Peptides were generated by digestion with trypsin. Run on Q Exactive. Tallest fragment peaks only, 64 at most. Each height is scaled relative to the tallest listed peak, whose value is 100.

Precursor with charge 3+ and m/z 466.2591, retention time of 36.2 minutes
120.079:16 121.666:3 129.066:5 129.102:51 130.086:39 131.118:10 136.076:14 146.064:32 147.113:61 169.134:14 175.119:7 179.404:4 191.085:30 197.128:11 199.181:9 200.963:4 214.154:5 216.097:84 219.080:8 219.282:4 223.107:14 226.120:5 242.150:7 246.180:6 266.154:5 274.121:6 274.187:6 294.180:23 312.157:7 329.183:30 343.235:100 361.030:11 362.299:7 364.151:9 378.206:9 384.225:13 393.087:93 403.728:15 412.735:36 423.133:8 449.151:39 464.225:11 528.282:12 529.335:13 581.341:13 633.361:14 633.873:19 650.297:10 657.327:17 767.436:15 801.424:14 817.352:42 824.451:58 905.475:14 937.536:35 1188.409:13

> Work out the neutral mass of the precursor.
The value is 1395.755 Da, the product of (m/z − 1.00728) and 3.

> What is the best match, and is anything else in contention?
MSQLLGHTSVPVK
Conf.: 99%
Next best: none in contention

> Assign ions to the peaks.
y1-H2O = 129.102; y1-NH3 = 130.086; y1 = 147.113; a2 = 191.085; b2 = 219.080; y2 = 246.180; int(SQL) = 329.183; y3 = 343.235; y7++ = 384.225; y8-H2O++ = 403.728; y8++ = 412.735; y5 = 529.335; y11-NH3++ = 581.341; y12++ = 633.361; y7 = 767.436; y8 = 824.451; y9 = 937.536

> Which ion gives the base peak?
For m/z 343.235, the assignment is y3: the last 3 residues (PVK), charge 1+.

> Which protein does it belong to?
Eukaryotic translation initiation factor 3 subunit A (PF3D7_1212700, Q8I5S6), residues 471 to 483.

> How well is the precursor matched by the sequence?
Computed m/z 466.2588, giving +0.8 ppm error.